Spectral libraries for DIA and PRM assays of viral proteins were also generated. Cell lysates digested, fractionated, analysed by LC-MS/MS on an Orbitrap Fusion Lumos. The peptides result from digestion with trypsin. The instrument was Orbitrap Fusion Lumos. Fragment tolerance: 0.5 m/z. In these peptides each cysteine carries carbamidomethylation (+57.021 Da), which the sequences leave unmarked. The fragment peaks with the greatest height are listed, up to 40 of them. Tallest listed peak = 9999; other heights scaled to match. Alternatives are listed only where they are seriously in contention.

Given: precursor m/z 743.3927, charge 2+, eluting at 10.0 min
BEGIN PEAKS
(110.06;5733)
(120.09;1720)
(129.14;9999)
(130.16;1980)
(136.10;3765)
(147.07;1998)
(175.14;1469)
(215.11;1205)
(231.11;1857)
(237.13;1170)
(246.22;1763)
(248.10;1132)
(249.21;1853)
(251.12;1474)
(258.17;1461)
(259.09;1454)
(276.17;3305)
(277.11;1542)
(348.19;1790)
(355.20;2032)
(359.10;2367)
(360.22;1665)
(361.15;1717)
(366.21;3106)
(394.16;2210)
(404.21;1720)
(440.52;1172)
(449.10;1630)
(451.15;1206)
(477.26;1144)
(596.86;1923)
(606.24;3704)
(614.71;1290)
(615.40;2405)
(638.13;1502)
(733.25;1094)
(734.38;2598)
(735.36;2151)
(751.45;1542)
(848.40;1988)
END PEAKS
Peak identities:
147.07  y1 +K
246.22  y2 +V
606.24  y5 +SCL
735.36  y6 +E
848.40  y7 +I
276.17  b2 +KF
404.21  b3 +Q
751.45  b6 +SFI
129.14  y1-H2O
258.17  b2-H2O
248.10  a2
120.09  Imm-F
Ranked matches:
#1 KFQSFIESCLVK (secure)
Modified residues: only the fixed ones
Formula: C68H108N16O19S
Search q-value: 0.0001
Measured neutral mass: 1484.771 Da